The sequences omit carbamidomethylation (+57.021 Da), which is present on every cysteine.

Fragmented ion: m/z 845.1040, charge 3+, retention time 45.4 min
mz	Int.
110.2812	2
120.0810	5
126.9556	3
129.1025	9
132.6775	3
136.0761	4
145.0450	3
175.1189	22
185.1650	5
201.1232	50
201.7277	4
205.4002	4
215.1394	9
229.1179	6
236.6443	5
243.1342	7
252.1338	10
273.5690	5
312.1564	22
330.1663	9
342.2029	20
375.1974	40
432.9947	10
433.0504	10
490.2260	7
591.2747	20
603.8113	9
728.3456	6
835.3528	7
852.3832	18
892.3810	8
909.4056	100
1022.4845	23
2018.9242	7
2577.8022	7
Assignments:
909.4056 y8
201.1232 a2
375.1974 y3
1022.4845 y9
312.1564 b3-H2O
175.1189 y1
591.2747 y5
852.3832 y7
330.1663 b3
215.1394 int IT
892.3810 y8-NH3
835.3528 y7-NH3
490.2260 y4
229.1179 b2
120.0810 F immonium
Proposed peptides:
1. DITLTNDKPATAIGVIGNFTDAER at M+1 90%
Calculated mass: 2531.2867 Da
Explained intensity: 72%
Source protein: Kinesin-1 heavy chain (KIF5B, P33176)
Protein positions: 395-418
Organism: Homo sapiens

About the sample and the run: Sample: Homo sapiens. The digest was prepared with trypsin. Fragmentation used: HCD.